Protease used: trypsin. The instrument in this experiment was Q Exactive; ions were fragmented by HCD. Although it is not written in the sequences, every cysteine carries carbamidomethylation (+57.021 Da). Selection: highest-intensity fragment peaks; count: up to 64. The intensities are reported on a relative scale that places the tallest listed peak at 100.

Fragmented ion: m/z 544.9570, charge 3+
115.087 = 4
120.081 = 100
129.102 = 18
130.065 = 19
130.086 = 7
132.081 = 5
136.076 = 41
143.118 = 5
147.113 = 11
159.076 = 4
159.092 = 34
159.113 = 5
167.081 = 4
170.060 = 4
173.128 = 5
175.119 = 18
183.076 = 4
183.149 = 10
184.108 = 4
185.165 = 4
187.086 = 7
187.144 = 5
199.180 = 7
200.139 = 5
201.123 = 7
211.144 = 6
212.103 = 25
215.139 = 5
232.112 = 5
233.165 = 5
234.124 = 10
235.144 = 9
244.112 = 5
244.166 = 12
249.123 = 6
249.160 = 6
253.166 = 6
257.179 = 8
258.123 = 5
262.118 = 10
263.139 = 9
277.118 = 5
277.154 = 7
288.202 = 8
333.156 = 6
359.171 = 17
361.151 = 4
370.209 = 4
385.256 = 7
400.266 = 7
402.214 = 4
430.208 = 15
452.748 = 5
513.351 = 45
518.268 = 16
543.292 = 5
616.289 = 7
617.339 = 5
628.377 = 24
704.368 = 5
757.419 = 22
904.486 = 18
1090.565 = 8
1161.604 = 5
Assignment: LPNFAWFEDLRPK - 0.50; alternatively LPNFAWFEDIRPK - 0.50
Mass alone cannot separate the I and L versions.
Neutral mass: 1631.849 Da
Interpreted peaks for the leading candidate:
F immonium 120.08
y4+ 513.35
W immonium 159.09
internal PN 212.10
y5+ 628.38
y6+ 757.42
y1-H2O+ 129.10
y7+ 904.49
internal PNF 359.17
internal PNFA 430.21
y2+ 244.17
y1+ 147.11
internal NF 262.12
a2+ 183.15
internal NF-CO 234.12
y8+ 1090.57
y4++ 257.18
y3+ 400.27
internal PNFAW 616.29
y1-NH3+ 130.09
b2+ 211.14
internal NFA 333.16
internal FE-CO 249.12
internal FE 277.12
b5+ 543.29
internal AW 258.12
y7++ 452.75
y9+ 1161.60
internal PN-CO 184.11
y6-H2O++ 370.21